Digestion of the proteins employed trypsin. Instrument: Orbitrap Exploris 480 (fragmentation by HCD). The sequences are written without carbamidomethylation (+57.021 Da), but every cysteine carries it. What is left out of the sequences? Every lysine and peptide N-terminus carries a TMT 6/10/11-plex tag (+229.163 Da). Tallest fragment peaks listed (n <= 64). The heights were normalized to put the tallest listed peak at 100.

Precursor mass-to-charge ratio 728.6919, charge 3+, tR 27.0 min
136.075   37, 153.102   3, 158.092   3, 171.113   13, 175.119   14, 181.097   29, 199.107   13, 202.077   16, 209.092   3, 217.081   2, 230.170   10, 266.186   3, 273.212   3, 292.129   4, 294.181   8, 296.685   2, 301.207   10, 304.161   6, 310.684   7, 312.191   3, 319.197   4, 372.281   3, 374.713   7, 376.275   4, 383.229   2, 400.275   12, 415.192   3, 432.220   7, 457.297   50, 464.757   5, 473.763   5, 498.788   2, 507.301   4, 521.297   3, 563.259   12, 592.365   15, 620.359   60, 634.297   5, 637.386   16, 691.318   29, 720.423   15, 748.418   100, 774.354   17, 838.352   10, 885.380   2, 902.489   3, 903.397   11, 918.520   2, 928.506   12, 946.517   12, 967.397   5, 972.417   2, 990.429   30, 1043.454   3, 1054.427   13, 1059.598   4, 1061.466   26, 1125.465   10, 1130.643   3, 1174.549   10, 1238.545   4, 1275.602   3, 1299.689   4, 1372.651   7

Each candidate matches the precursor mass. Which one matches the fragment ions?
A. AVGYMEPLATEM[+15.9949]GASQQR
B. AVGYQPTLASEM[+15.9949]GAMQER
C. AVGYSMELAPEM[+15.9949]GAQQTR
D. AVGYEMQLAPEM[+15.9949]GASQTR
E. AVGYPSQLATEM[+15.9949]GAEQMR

Best fit: B
Tally of matched b and y ions: 5 for A, 19 for B, 5 for C, 5 for D and 10 for E.

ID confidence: 0.99
Peak identities:
mz,ion
175.119,y1 +R
304.161,y2 +E
432.220,y3 +Q
563.259,y4 +M
634.297,y5 +A
691.318,y6 +G
838.352,y7 +M[+15.9949]
967.397,y8 +E
1054.427,y9 +S
1125.465,y10 +A
1238.545,y11 +L
301.207,b1 +A
400.275,b2 +V
457.297,b3 +G
620.359,b4 +Y
748.418,b5 +Q
946.517,b7 +PT
1059.598,b8 +L
1130.643,b9 +A
158.092,y1-NH3
415.192,y3-NH3
774.354,y7-CH4SO
903.397,y8-CH4SO
990.429,y9-CH4SO
1061.466,y10-CH4SO
1174.549,y11-CH4SO
1275.602,y12-CH4SO
1372.651,y13-CH4SO
928.506,b7-H2O
273.212,a1
372.281,a2
592.365,a4
720.423,a5
918.520,a7
171.113,internal-PT-CO
181.097,internal-PT-H2O
199.107,internal-PT
217.081,internal-SE
292.129,internal-YQ
294.181,internal-PTL-H2O
312.191,internal-PTL
383.229,internal-PTLA
136.075,imm Y
230.170,cleaved tag